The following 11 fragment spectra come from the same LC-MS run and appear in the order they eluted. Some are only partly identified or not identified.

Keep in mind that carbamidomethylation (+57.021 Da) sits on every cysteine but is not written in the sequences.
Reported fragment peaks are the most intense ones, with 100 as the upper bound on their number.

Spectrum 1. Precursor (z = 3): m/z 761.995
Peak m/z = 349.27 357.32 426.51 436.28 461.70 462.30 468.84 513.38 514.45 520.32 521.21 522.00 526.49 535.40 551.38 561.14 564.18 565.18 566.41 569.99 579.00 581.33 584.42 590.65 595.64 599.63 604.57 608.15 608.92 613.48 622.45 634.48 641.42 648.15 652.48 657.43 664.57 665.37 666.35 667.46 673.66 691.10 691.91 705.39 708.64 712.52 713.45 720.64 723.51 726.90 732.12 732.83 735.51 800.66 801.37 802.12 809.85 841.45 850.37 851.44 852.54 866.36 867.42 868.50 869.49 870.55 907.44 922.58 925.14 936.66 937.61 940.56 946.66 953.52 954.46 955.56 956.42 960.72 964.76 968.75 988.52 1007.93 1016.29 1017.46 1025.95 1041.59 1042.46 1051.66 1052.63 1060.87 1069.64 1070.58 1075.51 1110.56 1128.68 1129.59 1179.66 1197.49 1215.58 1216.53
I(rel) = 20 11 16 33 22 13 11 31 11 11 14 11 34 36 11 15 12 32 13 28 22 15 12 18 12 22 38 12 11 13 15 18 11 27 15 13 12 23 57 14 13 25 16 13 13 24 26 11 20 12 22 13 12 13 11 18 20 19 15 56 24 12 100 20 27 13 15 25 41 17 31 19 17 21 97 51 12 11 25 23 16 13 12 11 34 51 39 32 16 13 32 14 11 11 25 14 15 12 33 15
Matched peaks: 349.27 y3+; 357.32 b3+; 436.28 y4+; 535.40 b10++; 551.38 y5+; 565.18 y11++; 579.00 b11++; 622.45 b12++; 666.35 y6+; 667.46 y6+ isotope; 708.64 y14++; 809.85 b16++; 850.37 y8-NH3+; 851.44 y17++; 867.42 y8+; 868.50 y8+ isotope; 869.49 b8+; 870.55 b8+ isotope; 922.58 b9-H2O+; 925.14 b18++; 940.56 b9+; 954.46 y9+; 955.56 y9+ isotope; 964.76 y19++; 968.75 b19++; 1025.95 b20++; 1041.59 y10+; 1042.46 y10+ isotope; 1069.64 b10+ or b21++; 1215.58 y12+; 1216.53 y12+ isotope
Sequence: EVKPESAQAESSSSNSN[+0.9840]DSN[+0.9840]SK
Reliability: 0.75
Competing matches: EVKPESAQAESSSSN[+0.9840]SNDSN[+0.9840]SK - 0.20
These differ only in where the modification sits.
Protein: PB1 domain-containing protein (mhp683, Q5ZZM4)

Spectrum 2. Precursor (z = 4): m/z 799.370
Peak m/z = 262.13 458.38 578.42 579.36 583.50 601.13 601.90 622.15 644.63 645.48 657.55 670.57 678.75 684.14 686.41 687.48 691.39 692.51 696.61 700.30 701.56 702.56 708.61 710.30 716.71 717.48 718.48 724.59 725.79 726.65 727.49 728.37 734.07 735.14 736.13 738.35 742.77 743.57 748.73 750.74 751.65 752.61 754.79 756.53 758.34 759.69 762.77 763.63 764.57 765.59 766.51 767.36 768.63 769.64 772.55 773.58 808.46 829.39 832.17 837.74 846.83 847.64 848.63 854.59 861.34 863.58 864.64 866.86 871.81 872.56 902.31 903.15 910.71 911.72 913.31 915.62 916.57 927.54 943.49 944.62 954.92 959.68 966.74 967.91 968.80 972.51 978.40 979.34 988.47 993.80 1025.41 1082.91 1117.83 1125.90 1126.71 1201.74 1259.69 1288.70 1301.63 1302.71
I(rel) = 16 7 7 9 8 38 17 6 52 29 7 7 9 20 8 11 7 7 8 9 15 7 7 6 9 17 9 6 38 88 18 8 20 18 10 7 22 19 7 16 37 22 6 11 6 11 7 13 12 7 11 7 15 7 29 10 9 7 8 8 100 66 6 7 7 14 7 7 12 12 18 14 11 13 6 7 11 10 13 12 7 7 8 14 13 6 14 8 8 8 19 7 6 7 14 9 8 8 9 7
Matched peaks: 262.13 y2+; 458.38 b4+; 579.36 y5+; 601.13 y11++; 644.63 y12++; 684.14 y18+++ or b6-NH3+; 692.51 y6+; 726.65 y13++; 751.65 y20+++ or b13++; 808.46 b14++; 846.83 y15++; 863.58 b15-H2O++; 916.57 y8+; 943.49 b8+; 967.91 y17++; 1025.41 y18++; 1082.91 y19++; 1126.71 y20++; 1201.74 y11+; 1288.70 y12+
Sequence: SKLENENQSDN[+0.9840]NQIQYSPSTHSLTTN[+0.9840]SR
Reliability: 0.45
Competing matches: SKLENENQSDNN[+0.9840]QIQYSPSTHSLTTN[+0.9840]SR - 0.25; SKLENENQSDNNQ[+0.9840]IQYSPSTHSLTTN[+0.9840]SR - 0.15; something else - 0.15
These differ only in where the modification sits.
Protein: PB1 domain-containing protein (mhp683, Q5ZZM4)

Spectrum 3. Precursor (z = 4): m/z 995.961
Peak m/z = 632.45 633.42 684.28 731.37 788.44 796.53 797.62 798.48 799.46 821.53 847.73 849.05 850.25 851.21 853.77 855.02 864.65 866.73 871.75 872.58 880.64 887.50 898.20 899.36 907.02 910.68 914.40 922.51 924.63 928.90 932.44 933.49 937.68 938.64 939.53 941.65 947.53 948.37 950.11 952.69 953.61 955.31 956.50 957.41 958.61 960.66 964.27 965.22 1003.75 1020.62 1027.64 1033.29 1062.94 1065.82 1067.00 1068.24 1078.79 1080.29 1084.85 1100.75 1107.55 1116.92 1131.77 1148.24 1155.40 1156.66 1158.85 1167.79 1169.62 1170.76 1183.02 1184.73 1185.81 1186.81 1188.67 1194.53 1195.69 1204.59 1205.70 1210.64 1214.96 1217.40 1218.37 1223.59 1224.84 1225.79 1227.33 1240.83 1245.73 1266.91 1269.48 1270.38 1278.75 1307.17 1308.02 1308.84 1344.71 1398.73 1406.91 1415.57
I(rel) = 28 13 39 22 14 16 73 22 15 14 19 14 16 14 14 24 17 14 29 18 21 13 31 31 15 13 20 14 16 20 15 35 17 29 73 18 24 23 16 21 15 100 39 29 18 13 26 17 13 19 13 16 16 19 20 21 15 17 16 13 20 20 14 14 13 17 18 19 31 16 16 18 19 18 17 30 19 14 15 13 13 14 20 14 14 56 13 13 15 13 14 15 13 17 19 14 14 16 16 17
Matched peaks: 632.45 y5+; 633.42 y5+ isotope; 731.37 y6+; 797.62 y15++; 933.49 y8+; 1107.55 y10+; 1169.62 b11+; 1170.76 b11+ isotope; 1194.53 y11+; 1195.69 y11+ isotope
Sequence: GQSQSQQTQPVSTSSPQTSQNSLPNSTSSSN[+0.9840]SVLENEK at M+1
Reliability: 0.20
Competing matches: GQSQSQQTQPVSTSSPQTSQN[+0.9840]SLPNSTSSSN[+0.9840]SVLENEK - 0.05; something else - 0.75

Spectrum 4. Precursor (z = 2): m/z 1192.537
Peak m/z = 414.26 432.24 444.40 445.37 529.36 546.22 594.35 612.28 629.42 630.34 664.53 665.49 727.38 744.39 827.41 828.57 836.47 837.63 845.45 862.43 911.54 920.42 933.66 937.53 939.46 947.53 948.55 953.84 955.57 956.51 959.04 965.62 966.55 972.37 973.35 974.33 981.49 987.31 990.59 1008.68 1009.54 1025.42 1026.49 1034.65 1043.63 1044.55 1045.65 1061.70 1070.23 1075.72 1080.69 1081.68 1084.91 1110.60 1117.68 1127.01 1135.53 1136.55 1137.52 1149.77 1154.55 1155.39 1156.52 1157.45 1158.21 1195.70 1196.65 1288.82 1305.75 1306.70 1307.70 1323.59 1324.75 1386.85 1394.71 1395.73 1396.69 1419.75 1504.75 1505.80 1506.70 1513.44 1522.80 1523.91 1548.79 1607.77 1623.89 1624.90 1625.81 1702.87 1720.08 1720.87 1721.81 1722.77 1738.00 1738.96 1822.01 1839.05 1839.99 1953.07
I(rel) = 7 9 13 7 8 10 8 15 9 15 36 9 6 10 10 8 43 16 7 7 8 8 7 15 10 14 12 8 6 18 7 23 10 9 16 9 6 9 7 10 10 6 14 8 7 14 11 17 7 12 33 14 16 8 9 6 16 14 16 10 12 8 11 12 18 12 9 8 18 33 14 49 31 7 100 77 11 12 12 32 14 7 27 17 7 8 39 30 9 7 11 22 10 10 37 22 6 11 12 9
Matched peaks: 414.26 b4-H2O+; 432.24 b4+; 444.40 y4+; 529.36 b5-NH3+; 546.22 b5+; 629.42 b6-H2O+; 630.34 b6-NH3+; 664.53 y6+; 665.49 y6+ isotope; 744.39 b7-NH3+; 836.47 y8+; 837.63 y8+ isotope; 845.45 b8-NH3+; 862.43 b8+; 920.42 y17++; 947.53 y9-H2O+; 965.62 y9+; 966.55 y9+ isotope; 973.35 b9-NH3+; 974.33 b9-NH3+ isotope; 990.59 b9+; 1034.65 y19++; 1043.63 b10-H2O+; 1044.55 b10-NH3+; 1045.65 b10-NH3+ isotope; 1061.70 b10+; 1080.69 y10+; 1081.68 y10+ isotope; 1135.53 y21++; 1195.70 y11+; 1196.65 y11+ isotope; 1305.75 y12-H2O+; 1306.70 y12-NH3+; 1307.70 y12-NH3+ isotope; 1323.59 y12+; 1324.75 y12+ isotope; 1394.71 y13+; 1395.73 y13+ isotope; 1419.75 b13+; 1504.75 y14-H2O+; 1505.80 y14-NH3+; 1506.70 y14-NH3+ isotope; 1522.80 y14+; 1523.91 y14+ isotope; 1548.79 b14+; 1623.89 y15+; 1624.90 y15+ isotope; 1702.87 b16-H2O+; 1720.87 b16+ or y16-NH3+; 1738.00 y16+; 1738.96 y16+ isotope; 1822.01 y17-NH3+; 1839.05 y17+; 1839.99 y17+ isotope; 1953.07 y18+
Sequence: NTTN[+0.9840]NTNTQAQDDEGDGYLALK
Reliability: 0.70
Competing matches: NTTNN[+0.9840]TNTQAQDDEGDGYLALK - 0.15; NTTNNTN[+0.9840]TQAQDDEGDGYLALK - 0.05
These differ only in where the modification sits.
Protein: PB1 domain-containing protein (mhp683, Q5ZZM4)

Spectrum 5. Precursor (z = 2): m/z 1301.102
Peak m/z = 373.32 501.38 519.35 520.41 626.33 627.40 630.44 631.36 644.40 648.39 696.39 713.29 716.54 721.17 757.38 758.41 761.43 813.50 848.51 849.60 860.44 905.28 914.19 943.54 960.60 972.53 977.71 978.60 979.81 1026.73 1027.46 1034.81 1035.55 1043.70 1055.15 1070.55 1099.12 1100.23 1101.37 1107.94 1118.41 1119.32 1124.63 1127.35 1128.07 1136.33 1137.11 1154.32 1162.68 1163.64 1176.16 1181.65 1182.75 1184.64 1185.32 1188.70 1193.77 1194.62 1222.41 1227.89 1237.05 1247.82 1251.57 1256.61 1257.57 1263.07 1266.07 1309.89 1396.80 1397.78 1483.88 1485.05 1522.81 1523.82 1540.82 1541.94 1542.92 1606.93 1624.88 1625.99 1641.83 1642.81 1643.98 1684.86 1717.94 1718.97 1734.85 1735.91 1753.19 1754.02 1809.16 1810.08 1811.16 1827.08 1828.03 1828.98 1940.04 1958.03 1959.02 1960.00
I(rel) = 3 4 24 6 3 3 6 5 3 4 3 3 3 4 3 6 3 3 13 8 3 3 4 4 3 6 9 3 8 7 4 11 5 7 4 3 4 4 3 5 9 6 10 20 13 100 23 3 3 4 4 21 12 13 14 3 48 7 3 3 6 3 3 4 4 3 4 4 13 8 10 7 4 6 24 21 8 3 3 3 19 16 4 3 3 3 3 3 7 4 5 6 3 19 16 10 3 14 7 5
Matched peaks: 501.38 y4-H2O+; 519.35 y4+; 520.41 y4+ isotope; 626.33 b6-H2O+; 630.44 y5-H2O+; 644.40 b6+; 648.39 y5+; 757.38 b7-H2O+; 758.41 b7-NH3+; 761.43 y6+; 848.51 y7+; 849.60 y7+ isotope; 943.54 b9-NH3+; 977.71 y8+; 978.60 y8+ isotope; 1034.81 y19-H2O++; 1118.41 b11+; 1119.32 b11+ isotope; 1124.63 y9+; 1127.35 y21-H2O++; 1136.33 y21++; 1163.64 y10-H2O+; 1181.65 y10+; 1182.75 y10+ isotope; 1184.64 y22-H2O++; 1193.77 y22++; 1396.80 y12+; 1397.78 y12+ isotope; 1483.88 y13+; 1485.05 y13+ isotope; 1522.81 y14-H2O+; 1523.82 y14-NH3+; 1540.82 y14+; 1541.94 y14+ isotope; 1641.83 y15+; 1642.81 y15+ isotope; 1827.08 y17+; 1828.03 y17+ isotope; 1940.04 y18-H2O+; 1958.03 y18+; 1959.02 y18+ isotope
Sequence: TNN[+0.9840]GQQMGQTGSSQGFESLEPFKK
Reliability: 0.85
Competing matches: TNNGQ[+0.9840]QMGQTGSSQGFESLEPFKK - 0.10; TNNGQQ[+0.9840]MGQTGSSQGFESLEPFKK - 0.05
These differ only in where the modification sits.
Formula: C109H169N31O41S
Calculated monoisotopic mass: 2600.1813 Da
Intensity explained: 66%
Protein: P146 adhesin like-protein, p97 paralog (p146, Q5ZZM3)

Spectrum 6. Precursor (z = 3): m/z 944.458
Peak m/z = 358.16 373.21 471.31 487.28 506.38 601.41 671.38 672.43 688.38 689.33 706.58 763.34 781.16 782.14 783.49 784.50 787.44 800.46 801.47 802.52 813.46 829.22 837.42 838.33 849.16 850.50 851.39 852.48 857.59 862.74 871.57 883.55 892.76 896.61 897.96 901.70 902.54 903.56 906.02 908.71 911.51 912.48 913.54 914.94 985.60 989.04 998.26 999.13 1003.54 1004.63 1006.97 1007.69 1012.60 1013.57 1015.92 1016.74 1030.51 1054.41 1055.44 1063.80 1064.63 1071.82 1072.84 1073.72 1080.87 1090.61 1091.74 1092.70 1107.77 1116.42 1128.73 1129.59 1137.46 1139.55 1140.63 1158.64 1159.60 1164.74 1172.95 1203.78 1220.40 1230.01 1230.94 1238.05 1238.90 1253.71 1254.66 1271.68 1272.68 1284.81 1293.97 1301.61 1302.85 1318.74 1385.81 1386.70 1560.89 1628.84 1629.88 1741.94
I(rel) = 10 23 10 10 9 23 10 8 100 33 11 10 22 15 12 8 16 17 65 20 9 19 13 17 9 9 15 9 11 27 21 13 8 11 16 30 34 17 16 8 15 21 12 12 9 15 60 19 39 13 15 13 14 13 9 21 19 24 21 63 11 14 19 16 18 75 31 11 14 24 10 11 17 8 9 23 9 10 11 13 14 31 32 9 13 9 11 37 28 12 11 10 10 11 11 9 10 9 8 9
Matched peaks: 358.16 b3+; 373.21 y3+; 487.28 y4+; 601.41 y5+; 671.38 y6-NH3+; 688.38 y6+; 689.33 y6+ isotope; 781.16 y14++; 783.49 y7-H2O+ or b7-NH3+; 800.46 b7+; 801.47 y7+; 802.52 y7+ isotope; 837.42 y15++; 871.57 b15++; 901.70 y16++; 902.54 y8+; 903.56 y8+ isotope; 906.02 b16-H2O++; 911.51 b8-H2O+; 912.48 b8-NH3+; 913.54 b8-NH3+ isotope; 914.94 b16++; 1003.54 y9+; 1004.63 y9+ isotope; 1016.74 y18++; 1030.51 b9+; 1063.80 b19-H2O++; 1072.84 b19++; 1080.87 y19++; 1090.61 y10+; 1091.74 y10+ isotope; 1137.46 y20++; 1158.64 b10+; 1159.60 b10+ isotope; 1203.78 y11+; 1230.01 b22++; 1253.71 b11-H2O+; 1254.66 b11-NH3+; 1271.68 b11+; 1272.68 b11+ isotope; 1318.74 y12+; 1560.89 y14+; 1628.84 b14+; 1629.88 b14+ isotope; 1741.94 b15+
Sequence: N[+0.9840]LENSLQETQINQDISTTISNNPEK
Reliability: 0.50
Competing matches: NLENSLQ[+0.9840]ETQINQDISTTISNNPEK - 0.30; NLEN[+0.9840]SLQETQINQDISTTISNNPEK - 0.15
These differ only in where the modification sits.
Protein: ATPase dynein-related AAA domain-containing protein (mhp696, Q5ZZL2)

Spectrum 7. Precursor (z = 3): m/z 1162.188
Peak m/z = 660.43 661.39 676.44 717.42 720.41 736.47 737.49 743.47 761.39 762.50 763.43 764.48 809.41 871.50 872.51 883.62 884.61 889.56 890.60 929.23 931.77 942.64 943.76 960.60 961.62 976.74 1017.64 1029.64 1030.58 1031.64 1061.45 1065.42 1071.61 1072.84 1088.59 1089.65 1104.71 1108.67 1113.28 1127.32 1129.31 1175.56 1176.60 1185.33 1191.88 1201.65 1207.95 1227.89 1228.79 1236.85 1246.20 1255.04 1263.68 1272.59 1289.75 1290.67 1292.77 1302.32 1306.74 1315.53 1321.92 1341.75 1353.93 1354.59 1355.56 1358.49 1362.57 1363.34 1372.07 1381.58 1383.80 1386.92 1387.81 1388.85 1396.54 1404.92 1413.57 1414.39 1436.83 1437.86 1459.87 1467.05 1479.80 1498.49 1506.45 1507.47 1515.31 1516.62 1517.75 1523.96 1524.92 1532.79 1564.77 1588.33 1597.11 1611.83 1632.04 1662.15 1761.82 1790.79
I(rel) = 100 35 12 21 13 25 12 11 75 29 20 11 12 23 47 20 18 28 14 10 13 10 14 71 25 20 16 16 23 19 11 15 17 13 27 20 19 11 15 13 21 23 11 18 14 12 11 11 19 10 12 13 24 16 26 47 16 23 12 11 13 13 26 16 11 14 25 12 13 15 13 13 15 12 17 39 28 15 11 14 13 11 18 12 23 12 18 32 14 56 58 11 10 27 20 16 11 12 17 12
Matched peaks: 660.43 y5+; 661.39 y5+ isotope; 736.47 b6+; 737.49 b6+ isotope; 743.47 y6-H2O+; 761.39 y6+; 762.50 y6+ isotope; 871.50 y7-H2O+ or b14-H2O++; 883.62 b7+; 889.56 y7+; 890.60 y7+ isotope; 960.60 y8+; 961.62 y8+ isotope; 1030.58 b8+; 1031.64 b8+ isotope; 1071.61 y9-NH3+; 1088.59 y9+; 1089.65 y9+ isotope; 1175.56 y10+; 1176.60 y10+ isotope; 1201.65 b10+; 1290.67 y11+; 1362.57 b23++; 1387.81 b11+; 1388.85 b11+ isotope; 1437.86 y12+; 1516.62 b12+; 1517.75 b12+ isotope; 1523.96 y26++; 1524.92 y13+; 1611.83 y14+
Sequence: FYKPTVFFGNWENENSSM[+15.9949]N[+0.9840]SQAQTPTWEK
Reliability: 0.35
Competing matches: FYKPTVFFGNWEN[+0.9840]ENSSM[+15.9949]NSQAQTPTWEK - 0.25; FYKPTVFFGNWENEN[+0.9840]SSM[+15.9949]NSQAQTPTWEK - 0.20; FYKPTVFFGNWENENSSM[+15.9949]NSQ[+0.9840]AQTPTWEK - 0.05; something else - 0.15
These differ only in where the modification sits.
Protein: Uncharacterized protein (mhp493, Q600G2)

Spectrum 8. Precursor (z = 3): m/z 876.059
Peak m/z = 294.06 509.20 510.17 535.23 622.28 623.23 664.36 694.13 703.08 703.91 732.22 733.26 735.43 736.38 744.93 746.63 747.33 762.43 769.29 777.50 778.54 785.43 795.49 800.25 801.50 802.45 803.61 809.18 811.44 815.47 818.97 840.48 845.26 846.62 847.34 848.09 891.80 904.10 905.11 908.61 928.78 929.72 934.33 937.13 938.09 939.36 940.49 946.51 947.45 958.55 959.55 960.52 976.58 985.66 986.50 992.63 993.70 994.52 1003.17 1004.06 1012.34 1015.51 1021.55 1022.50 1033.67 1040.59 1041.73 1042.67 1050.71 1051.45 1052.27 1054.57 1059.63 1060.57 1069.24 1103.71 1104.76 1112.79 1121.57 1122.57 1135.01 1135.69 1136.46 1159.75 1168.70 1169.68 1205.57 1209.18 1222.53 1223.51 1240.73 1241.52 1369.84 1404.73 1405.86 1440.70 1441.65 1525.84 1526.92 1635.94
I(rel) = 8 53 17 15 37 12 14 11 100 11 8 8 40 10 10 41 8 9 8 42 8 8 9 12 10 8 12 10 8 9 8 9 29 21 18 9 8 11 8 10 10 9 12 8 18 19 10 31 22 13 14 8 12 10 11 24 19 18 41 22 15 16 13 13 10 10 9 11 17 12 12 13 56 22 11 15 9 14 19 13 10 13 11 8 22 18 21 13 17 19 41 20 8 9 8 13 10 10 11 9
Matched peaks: 294.06 y2+; 509.20 y4+; 510.17 y4+ isotope; 622.28 y5+; 623.23 y5+ isotope; 703.08 y11++; 735.43 y6+; 736.38 y6+ isotope; 746.63 y12++; 803.61 y13++; 934.33 b10+; 946.51 b18++; 992.63 y8+; 1003.17 b19++; 1012.34 y17++; 1021.55 b11+; 1040.59 y18++; 1059.63 b20++; 1069.24 y19++; 1112.79 y20++; 1121.57 y9+; 1122.57 y9+ isotope; 1222.53 b13+; 1240.73 b23++; 1404.73 y11+; 1405.86 y11+ isotope
Sequence: NSSNSGGSQN[+0.9840]SNSPWEQEIISQFK
Reliability: 0.65
Competing matches: NSSNSGGSQ[+0.9840]NSNSPWEQEIISQFK - 0.10; NSSNSGGSQNSN[+0.9840]SPWEQEIISQFK - 0.10; N[+0.9840]SSNSGGSQNSNSPWEQEIISQFK - 0.05
These differ only in where the modification sits.
Protein: Uncharacterized protein (mhp493, Q600G2)

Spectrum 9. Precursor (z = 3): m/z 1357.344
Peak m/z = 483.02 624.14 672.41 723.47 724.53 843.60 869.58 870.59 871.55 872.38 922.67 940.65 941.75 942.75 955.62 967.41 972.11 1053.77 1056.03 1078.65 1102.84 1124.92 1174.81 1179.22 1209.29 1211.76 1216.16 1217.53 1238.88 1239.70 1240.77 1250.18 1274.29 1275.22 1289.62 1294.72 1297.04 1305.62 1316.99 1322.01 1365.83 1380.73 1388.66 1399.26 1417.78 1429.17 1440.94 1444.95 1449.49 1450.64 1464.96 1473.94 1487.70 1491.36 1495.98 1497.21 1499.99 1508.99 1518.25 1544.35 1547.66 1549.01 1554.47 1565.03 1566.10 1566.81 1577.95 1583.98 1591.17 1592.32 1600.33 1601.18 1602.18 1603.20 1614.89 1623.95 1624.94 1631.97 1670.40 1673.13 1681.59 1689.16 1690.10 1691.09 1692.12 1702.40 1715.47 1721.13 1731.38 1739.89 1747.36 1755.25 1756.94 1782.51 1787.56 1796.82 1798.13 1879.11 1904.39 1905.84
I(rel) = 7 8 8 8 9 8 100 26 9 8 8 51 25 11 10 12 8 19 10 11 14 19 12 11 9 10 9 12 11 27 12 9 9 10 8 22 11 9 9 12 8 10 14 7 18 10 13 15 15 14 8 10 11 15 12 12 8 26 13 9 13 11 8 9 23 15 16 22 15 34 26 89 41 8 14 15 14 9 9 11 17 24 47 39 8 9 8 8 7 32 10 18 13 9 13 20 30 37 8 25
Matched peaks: 483.02 b8++; 672.41 b6-H2O+; 869.58 y8+; 870.59 y8+ isotope; 922.67 y9-H2O+; 940.65 y9+; 941.75 y9+ isotope; 955.62 b16++; 1053.77 y10+; 1124.92 y11+; 1216.16 y23++; 1239.70 y12+; 1240.77 y12+ isotope; 1388.66 y26++; 1495.98 y28++; 1499.99 b27-H2O++; 1508.99 b27++; 1583.98 y15-H2O+; 1601.18 b29++; 1689.16 y16+; 1690.10 y31++; 1739.89 y32++
Sequence: TIVYNVNCDTITEDDRILSSASCTTN[+0.9840]ALAPLVNALDK at M+1
Reliability: 0.85
Competing matches: TIVYNVN[+0.9840]CDTITEDDRILSSASCTTNALAPLVNALDK at M+1 - 0.05
Formula: C171H282N46O64S2
Calculated monoisotopic mass: 4067.9667 Da
Intensity explained: 36%
Protein: Glyceraldehyde-3-phosphate dehydrogenase (gap, Q602B4)

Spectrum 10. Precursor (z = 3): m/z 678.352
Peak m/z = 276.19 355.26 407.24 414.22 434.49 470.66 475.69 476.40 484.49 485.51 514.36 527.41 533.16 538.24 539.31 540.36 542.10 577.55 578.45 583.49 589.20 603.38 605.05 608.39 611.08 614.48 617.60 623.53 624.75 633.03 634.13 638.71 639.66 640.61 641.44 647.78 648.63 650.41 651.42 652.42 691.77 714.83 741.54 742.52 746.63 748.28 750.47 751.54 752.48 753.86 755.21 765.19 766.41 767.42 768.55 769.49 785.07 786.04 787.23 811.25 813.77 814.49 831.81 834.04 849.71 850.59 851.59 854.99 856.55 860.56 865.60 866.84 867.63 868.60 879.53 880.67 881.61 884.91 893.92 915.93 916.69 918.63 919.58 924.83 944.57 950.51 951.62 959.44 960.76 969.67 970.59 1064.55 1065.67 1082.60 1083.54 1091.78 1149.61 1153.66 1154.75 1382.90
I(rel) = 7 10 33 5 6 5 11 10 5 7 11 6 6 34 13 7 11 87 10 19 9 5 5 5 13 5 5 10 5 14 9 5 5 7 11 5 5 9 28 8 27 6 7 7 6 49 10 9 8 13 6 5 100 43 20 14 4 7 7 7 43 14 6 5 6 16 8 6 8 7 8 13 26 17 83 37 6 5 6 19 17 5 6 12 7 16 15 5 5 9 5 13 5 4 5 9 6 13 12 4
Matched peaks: 276.19 y2+; 407.24 y3+; 485.51 b10++; 538.24 y4+; 539.31 y4+ isotope; 577.55 b12++; 583.49 y10++; 633.03 y11++; 641.44 b6+; 651.42 y5+; 652.42 y5+ isotope; 748.28 b15++; 753.86 y14++; 766.41 y6+; 767.42 y6+ isotope; 813.77 b16++; 879.53 y7+; 880.67 y7+ isotope; 924.83 y17++; 950.51 y8+; 960.76 y18++; 969.67 b10+; 970.59 b10+ isotope; 1064.55 y9+; 1083.54 b11+; 1382.90 b14+
Sequence: IALN[+0.9840]N[+0.9840]IGAVTNALDLMMEK
Reliability: 0.25
Competing matches: IALNN[+0.9840]IGAVTN[+0.9840]ALDLMMEK - 0.10; IALN[+0.9840]NIGAVTN[+0.9840]ALDLMMEK - 0.10; something else - 0.55
These differ only in where the modification sits.

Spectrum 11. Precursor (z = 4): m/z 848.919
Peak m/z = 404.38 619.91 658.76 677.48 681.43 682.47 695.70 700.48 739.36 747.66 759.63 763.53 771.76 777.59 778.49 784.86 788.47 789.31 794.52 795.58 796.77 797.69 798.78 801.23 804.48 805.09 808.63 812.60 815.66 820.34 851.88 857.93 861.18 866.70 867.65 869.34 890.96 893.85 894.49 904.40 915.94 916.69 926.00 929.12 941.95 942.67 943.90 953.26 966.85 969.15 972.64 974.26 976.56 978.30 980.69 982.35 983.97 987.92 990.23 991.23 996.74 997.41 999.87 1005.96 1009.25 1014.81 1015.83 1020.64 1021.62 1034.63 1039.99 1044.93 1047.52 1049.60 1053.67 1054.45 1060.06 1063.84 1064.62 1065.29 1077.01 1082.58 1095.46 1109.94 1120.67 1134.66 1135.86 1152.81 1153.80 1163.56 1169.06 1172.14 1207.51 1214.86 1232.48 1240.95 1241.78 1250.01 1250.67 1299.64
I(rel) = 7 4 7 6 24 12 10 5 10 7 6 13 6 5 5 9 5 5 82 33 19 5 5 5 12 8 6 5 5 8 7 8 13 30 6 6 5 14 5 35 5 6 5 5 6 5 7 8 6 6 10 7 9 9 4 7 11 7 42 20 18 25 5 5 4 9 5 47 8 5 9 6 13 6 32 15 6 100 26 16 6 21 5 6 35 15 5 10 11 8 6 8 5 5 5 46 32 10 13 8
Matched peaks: 404.38 y4+; 681.43 y6+; 682.47 y6+ isotope; 739.36 b12++ or y19+++; 794.52 y7+; 795.58 y7+ isotope; 820.34 b7-NH3+; 893.85 y16++ or y8+; 926.00 b15++; 980.69 y9+; 990.23 b16++; 1020.64 b26+++; 1039.99 y18++; 1053.67 b27+++; 1063.84 b17++; 1120.67 b18++; 1134.66 y11-H2O+; 1152.81 y11+; 1250.01 b21++; 1299.64 b22++
Sequence: SYN[+0.9840]FINPDKPHYEMLEFLGDSVINYAVSK at M+1
Reliability: 0.45
Competing matches: SYNFIN[+0.9840]PDKPHYEMLEFLGDSVINYAVSK at M+1 - 0.40; something else - 0.15
Protein: Ribonuclease 3 (rnc, A0A223MAM7)

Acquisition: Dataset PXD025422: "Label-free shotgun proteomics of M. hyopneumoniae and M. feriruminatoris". The study covers Mesomycoplasma hyopneumoniae 232 and Mycoplasma feriruminatoris. Whole-proteome label-free shotgun comparison of a slow-growing mycoplasma (M. hyopneumoniae) and a fast-growing one (M. feriruminatoris) to study proteome features linked to growth rate. Cells of each species were grown in their own medium, lysed with urea or SDS buffer, with two biological replicates per condition and species. Sample details: strain: 232; material: cells; medium: Hayflick medium without glucose with 0.5% sodium pyruvate; time: 48 h growth. The proteins underwent trypsin digestion. Spectra were acquired by CID fragmentation; the instrument was LTQ Orbitrap Velos. The fragment scans are low resolution (about ±0.5 m/z).